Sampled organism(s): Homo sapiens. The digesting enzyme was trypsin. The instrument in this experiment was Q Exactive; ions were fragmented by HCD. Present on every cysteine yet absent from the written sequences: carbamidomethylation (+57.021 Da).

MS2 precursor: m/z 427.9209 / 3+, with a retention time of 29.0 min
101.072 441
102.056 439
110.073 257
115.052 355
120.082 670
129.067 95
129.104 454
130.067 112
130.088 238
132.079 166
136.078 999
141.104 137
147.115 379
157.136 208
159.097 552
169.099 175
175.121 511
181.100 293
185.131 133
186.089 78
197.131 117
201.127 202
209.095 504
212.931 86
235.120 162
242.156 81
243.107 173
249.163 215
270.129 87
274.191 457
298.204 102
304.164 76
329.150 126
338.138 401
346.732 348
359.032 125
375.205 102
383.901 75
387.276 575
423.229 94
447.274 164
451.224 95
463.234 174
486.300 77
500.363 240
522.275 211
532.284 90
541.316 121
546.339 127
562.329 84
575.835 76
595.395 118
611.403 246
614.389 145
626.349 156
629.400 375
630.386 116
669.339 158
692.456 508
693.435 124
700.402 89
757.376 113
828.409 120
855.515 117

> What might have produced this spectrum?
GGQALYPHVLVK [confident, 99%]

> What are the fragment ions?
147.115 y1, 595.395 y5, 298.204 y5++, 692.456 y6, 346.732 y6++, 855.515 y7, 115.052 b2, 243.107 b3, 129.104 y1-H2O, 130.088 y1-NH3, 575.835 y10-NH3++, 669.339 b7-H2O, 447.274 internal PHVL, 101.072 immonium Q, 110.073 immonium H, 136.078 immonium Y

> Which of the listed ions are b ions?
b2 and b3.